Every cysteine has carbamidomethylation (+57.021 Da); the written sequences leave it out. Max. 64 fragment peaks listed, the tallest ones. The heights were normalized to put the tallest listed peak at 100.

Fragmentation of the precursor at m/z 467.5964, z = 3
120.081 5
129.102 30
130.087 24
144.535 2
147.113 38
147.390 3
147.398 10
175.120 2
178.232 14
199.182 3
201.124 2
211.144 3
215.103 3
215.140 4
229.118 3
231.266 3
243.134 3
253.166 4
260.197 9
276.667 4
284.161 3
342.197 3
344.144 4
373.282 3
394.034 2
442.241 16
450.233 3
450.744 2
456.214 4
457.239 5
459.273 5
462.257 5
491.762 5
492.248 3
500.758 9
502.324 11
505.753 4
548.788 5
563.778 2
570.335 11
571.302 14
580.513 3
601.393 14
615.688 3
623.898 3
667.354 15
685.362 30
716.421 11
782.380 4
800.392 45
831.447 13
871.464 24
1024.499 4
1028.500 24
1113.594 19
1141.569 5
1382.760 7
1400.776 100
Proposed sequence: LRGDKDDVELLK (very strong, 99%)
Mods: none; Elemental formula: C60H105N17O21; Precursor error: +0.2 ppm; Share of listed intensity explained: 73%; Backbone bonds with an ion: 8 of 11; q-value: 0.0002; Source protein: Optineurin isoform X3 (LOC113505350, A0A7E5WU49); Residues: 526-537; Protein's organism: Trichoplusia ni; Order taken from the database: L1-D4
Peak labels:
y1 147.11
y2 260.20
y3 373.28
y4 502.32
y5 601.39
y6 716.42
y7 831.45
b4 442.24
b5 570.34
b6 685.36
b7 800.39
b8²⁺ 450.23
b9 1028.50
b10²⁺ 571.30
y1-H2O 129.10
y1-NH3 130.09
b2-NH3 253.17
b5-H2O²⁺ 276.67
b6-H2O 667.35
b7-H2O 782.38
b9-H2O²⁺ 505.75
parent 1400.78
int. VE-CO 201.12
int. DV 215.10
int. EL-CO 215.14
int. VE 229.12
int. EL 243.13
int. DVE 344.14

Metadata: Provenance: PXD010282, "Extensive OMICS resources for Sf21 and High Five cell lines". Species in the dataset: Spodoptera frugiperda and Trichoplusia ni. Recorded for this sample: strain: High Five; material: cells; extract: tryptic peptides, high pH reversed-phase prefractionated; method: MaxQuant Andromeda peak list, HCD FTMS. Digestion protease: trypsin. Multiply charged fragments may be listed at their singly charged m/z, since the data were charge-deconvoluted.